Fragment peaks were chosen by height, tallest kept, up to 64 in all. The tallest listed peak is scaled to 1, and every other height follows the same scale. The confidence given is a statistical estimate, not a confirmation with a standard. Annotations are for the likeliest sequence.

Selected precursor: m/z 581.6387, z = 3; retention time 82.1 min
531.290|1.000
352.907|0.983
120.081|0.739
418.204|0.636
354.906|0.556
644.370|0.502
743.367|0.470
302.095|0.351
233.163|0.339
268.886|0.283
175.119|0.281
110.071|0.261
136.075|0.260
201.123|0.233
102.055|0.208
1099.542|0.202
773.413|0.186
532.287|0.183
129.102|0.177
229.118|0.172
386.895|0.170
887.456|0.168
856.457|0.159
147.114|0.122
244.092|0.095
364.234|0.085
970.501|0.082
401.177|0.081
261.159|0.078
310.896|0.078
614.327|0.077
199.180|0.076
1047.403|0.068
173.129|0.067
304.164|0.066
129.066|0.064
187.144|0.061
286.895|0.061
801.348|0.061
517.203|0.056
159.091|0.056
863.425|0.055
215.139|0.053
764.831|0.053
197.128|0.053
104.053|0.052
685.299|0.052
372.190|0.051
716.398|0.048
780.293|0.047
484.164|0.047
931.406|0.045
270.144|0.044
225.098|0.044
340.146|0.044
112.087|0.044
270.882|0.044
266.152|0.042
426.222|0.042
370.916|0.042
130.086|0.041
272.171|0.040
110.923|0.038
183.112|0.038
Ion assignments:
* 175.119 = y1
* 304.164 = y2
* 418.204 = y3
* 531.290 = y4
* 266.152 = y4²⁺
* 644.370 = y5
* 773.413 = y6
* 887.456 = y7
* 364.234 = b3
* 614.327 = b5
* 743.367 = b6
* 372.190 = b6²⁺
* 856.457 = b7
* 970.501 = b8
* 1099.542 = b9
* 401.177 = y3-NH3
* 199.180 = a2
* 225.098 = int HS
* 244.092 = int NE
* 517.203 = int HSYE
* 102.055 = imm E
* 110.071 = imm H
* 112.087 = imm R-NH3
* 136.075 = imm Y
Leading candidate: ILHSYEINELLNER (confident)
Mods: none; Molecular formula: C77H123N21O25; Calculated mass: 1741.8999 Da; Error: -3.2 ppm; Cleavages seen: 10 of 13; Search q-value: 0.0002; Neutral mass: 1741.894 Da; Order taken from the database: I1-H3, S4-Y5

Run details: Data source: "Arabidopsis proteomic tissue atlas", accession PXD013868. Species: Arabidopsis thaliana. Sample details: strain: Columbia-0; genotype: wild type. Digest: trypsin. MS instrument: Q Exactive HF | fragmentation: HCD.